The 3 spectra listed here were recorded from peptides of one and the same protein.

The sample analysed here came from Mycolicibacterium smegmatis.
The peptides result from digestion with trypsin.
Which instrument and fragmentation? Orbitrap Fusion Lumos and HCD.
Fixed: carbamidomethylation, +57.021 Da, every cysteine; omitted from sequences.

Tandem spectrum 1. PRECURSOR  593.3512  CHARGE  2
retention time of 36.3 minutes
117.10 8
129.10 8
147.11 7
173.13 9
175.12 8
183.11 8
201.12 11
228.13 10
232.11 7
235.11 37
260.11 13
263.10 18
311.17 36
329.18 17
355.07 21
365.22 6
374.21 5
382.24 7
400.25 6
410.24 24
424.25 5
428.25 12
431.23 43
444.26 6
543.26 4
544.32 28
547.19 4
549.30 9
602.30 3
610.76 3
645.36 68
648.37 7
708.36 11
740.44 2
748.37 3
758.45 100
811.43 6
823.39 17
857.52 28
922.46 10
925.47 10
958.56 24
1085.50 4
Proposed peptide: AGVTVITLGAQR
How sure: 0.99
Assigned peaks:
758.45: y7
645.36: y6
431.23: y4
311.17: b4-H2O
544.32: y5
857.52: y8
958.56: y9
410.24: b5-H2O
329.18: b4
428.25: b5
201.12: internal-VT
228.13: b3
173.13: internal-VT-CO
183.11: internal-VT-H2O
175.12: y1
400.25: a5
374.21: y3
740.44: y7-H2O

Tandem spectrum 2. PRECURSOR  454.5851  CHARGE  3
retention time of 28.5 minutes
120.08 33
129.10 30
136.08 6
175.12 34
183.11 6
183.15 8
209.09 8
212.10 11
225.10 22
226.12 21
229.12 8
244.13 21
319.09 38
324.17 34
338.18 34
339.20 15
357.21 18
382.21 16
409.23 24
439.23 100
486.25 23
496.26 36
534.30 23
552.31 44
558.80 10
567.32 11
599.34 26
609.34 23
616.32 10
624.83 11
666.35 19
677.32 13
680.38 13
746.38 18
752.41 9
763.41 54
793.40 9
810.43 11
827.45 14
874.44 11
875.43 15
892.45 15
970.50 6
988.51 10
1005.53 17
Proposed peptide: IDKLEPNLTYR
How sure: 0.99
Assigned peaks:
439.23: y3
763.41: y6
552.31: y4
338.18: y2
175.12: y1
599.34: b5
486.25: internal-DKLE
534.30: y4-H2O
244.13: internal-DK
666.35: y5
746.38: y6-NH3
357.21: b3
1005.53: y8
382.21: y6 2+
875.43: y7-NH3
892.45: y7
339.20: b3-H2O
874.44: y7-H2O
624.83: y10 2+
212.10: internal-PN
567.32: y9 2+
810.43: b7
558.80: y9-NH3 2+
616.32: y10-NH3 2+
988.51: y8-NH3
793.40: b7-NH3
229.12: b2
136.08: immonium Y
Further peaks fit a co-eluting peptide: SHVPIFALSPHR/3 at m/z 454.25, with b2 225.10, b3 324.17, y3 409.23, y4 496.26, y5 609.34, y6 680.38, b7 752.41, y7 827.45

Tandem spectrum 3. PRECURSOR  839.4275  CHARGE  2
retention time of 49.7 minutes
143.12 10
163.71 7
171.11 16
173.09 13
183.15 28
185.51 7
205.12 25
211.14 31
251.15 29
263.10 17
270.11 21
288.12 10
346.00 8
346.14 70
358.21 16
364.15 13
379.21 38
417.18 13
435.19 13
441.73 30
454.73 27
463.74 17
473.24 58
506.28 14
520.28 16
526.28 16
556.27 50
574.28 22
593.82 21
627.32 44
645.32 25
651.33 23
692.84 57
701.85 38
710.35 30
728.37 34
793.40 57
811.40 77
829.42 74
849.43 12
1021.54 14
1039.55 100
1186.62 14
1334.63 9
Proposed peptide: IHQFTTTPIFDTAVS
How sure: 0.99
Assigned peaks:
1039.55: b9
811.40: b7-H2O
829.42: b7
346.14: internal-FDT-H2O
473.24: internal-PIFD
692.84: b12-H2O 2+
627.32: b5
379.21: b3
701.85: b12 2+
728.37: b6
211.14: internal-PI
710.35: b6-H2O
251.15: b2
183.15: internal-PI-CO
454.73: b8-H2O 2+
205.12: y2
645.32: internal-PIFDTA
651.33: b11 2+
574.28: internal-PIFDT
270.11: internal-DTA-H2O
593.82: b10 2+
263.10: internal-FD
463.74: b8 2+
520.28: b9 2+
358.21: internal-PIF
171.11: internal-AV
526.28: b4
1021.54: b9-H2O
1186.62: b10
364.15: internal-FDT
173.09: internal-TA
435.19: internal-FDTA
849.43: y8
143.12: internal-AV-CO
288.12: internal-DTA

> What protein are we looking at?
FtsK domain-containing protein (MSMEI_0062, I7G2E5).

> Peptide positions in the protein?
AGVTVITLGAQR (336-347), IDKLEPNLTYR (642-652), IHQFTTTPIFDTAVS (728-742).

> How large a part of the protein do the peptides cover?
Sequence coverage is 5% (38 of 742 residues).